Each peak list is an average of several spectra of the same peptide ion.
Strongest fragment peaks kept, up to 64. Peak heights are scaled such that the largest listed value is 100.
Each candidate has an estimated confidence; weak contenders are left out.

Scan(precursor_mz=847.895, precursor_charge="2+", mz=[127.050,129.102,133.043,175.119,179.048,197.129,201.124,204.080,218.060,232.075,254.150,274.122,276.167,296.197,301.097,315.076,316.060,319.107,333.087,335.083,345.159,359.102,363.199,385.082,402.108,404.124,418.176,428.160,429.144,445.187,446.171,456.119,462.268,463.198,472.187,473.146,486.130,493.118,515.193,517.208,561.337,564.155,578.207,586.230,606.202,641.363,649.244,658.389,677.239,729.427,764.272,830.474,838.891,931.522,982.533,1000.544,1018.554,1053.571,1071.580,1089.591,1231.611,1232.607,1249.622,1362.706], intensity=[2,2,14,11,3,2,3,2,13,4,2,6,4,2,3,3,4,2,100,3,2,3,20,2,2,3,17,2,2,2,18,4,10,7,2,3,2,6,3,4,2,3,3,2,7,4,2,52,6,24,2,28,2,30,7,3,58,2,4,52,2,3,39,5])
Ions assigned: 333.09 -> b3; 1018.55 -> y10; 1089.59 -> y11; 658.39 -> y6; 1249.62 -> y12; 931.52 -> y9; 830.47 -> y8; 729.43 -> y7; 363.20 -> y3; 446.17 -> b4; 418.18 -> a4; 133.04 -> a1; 218.06 -> b2; 175.12 -> y1; 462.27 -> y4; 606.20 -> b5; 677.24 -> b6; 274.12 -> internal LC(cam); 1362.71 -> y13; 232.08 -> internal C(cam)A; 641.36 -> y6-NH3; 276.17 -> y2; 1071.58 -> y11-H2O; 578.21 -> a5; 315.08 -> b3-H2O; 1232.61 -> y12-NH3; 1000.54 -> y10-H2O; 301.10 -> internal C(cam)AS-H2O; 1231.61 -> y12-H2O; 428.16 -> b4-H2O; 197.13 -> internal PV; 345.16 -> internal LC(cam)A; 319.11 -> internal C(cam)AS; 296.20 -> internal PVV; 649.24 -> a6; 838.89 -> precursor-H2O++; 764.27 -> b7; 204.08 -> internal C(cam)A-CO; 561.34 -> y5
Interpretation: C(cam)GDLC(cam)ASTTAPVVSTR
Conf.: 0.99
PTMs: carbamidomethylation on C1 and carbamidomethylation on C5
Monoisotopic mass: 1693.7764 Da
Bond coverage: 14 of 15
Taxon: Homo sapiens
Order not shown by the fragments: C1-G2

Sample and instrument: The analysed material came from Homo sapiens. Tandem mass spectra were obtained by HCD.